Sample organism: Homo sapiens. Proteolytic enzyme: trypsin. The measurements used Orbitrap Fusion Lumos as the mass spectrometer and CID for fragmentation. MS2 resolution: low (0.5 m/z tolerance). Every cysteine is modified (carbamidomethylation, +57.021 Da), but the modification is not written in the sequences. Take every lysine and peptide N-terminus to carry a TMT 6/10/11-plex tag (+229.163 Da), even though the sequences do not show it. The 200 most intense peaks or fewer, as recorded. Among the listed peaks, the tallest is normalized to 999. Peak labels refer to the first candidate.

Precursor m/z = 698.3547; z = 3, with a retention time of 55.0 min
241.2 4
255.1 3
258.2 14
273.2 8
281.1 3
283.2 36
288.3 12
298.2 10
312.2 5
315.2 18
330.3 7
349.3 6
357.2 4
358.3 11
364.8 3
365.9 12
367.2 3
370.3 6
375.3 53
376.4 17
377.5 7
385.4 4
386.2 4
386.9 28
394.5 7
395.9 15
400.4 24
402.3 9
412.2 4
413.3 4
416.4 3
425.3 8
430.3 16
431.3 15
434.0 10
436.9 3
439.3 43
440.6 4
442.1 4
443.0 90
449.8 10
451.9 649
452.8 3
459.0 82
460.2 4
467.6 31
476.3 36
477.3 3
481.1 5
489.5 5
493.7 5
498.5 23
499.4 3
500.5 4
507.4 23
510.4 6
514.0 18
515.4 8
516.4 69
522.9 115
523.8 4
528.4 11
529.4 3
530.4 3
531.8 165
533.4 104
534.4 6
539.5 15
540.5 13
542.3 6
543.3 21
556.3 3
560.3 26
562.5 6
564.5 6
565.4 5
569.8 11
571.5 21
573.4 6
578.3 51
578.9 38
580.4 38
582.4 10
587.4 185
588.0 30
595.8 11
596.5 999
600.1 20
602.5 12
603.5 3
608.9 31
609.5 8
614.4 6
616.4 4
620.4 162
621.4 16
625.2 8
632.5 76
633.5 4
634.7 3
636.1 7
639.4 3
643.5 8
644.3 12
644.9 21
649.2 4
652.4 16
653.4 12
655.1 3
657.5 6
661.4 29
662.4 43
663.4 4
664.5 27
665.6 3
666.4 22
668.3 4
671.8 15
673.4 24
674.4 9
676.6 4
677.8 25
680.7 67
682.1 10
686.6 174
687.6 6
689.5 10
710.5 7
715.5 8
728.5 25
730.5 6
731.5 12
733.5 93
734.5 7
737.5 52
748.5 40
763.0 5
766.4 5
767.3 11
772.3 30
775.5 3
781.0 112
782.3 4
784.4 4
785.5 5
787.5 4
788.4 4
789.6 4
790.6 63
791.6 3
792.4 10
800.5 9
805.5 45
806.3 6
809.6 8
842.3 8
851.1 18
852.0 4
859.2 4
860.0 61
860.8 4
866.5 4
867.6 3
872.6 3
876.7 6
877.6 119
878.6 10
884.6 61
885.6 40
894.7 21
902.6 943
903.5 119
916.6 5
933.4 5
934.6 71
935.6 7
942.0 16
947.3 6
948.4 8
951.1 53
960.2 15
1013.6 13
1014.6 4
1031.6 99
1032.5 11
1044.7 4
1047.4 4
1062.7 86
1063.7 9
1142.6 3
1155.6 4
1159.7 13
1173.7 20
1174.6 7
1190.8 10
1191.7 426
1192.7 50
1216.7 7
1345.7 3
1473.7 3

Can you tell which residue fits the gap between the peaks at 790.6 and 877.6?
The residue matching the gap of 87.0 is serine (S), residue mass 87.0.

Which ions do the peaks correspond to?
596.5 -> b10 2+, 902.6 -> y9, 451.9 -> y9 2+, 1191.7 -> b10, 587.4 -> b10-H2O 2+, 531.8 -> b9 2+, 620.4 -> y6, 877.6 -> b7, 522.9 -> b9-H2O 2+, 781.0 -> b14 2+, 533.4 -> y5, 1031.6 -> y10, 733.5 -> b5, 443.0 -> y9-H2O 2+, 1062.7 -> b9, 632.5 -> b4, 934.6 -> b8, 790.6 -> b6, 860.0 -> b16 2+, 884.6 -> y9-H2O, 951.1 -> b18-H2O 2+, 375.3 -> y3, 737.5 -> b13 2+, 1192.7 -> b10 isotope, 805.5 -> y8, 748.5 -> y7, 580.4 -> y11 2+, 476.3 -> y4, 608.9 -> y12 2+, 664.5 -> b12-H2O 2+, 728.5 -> b13-H2O 2+, 673.4 -> b12 2+, 400.4 -> b2, 507.4 -> y10-H2O 2+, 894.7 -> b17-H2O 2+, 571.5 -> y11-H2O 2+, 644.9 -> b11 2+, 376.4 -> y3 isotope, 621.4 -> y6 isotope, 1032.5 -> y10 isotope, 878.6 -> b7 isotope, 1063.7 -> b9 isotope, 935.6 -> b8 isotope, 734.5 -> b5 isotope, 806.3 -> y8 isotope, 534.4 -> y5 isotope, 633.5 -> b4 isotope, 791.6 -> b6 isotope, 477.3 -> y4 isotope

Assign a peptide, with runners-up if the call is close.
GIMTTGSGQEPGQSGTSLR - 0.99

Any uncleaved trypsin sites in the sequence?
No missed sites.

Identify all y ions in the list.
y3, y4, y5, y6, y7, y8, y9, y10, y11 and y12.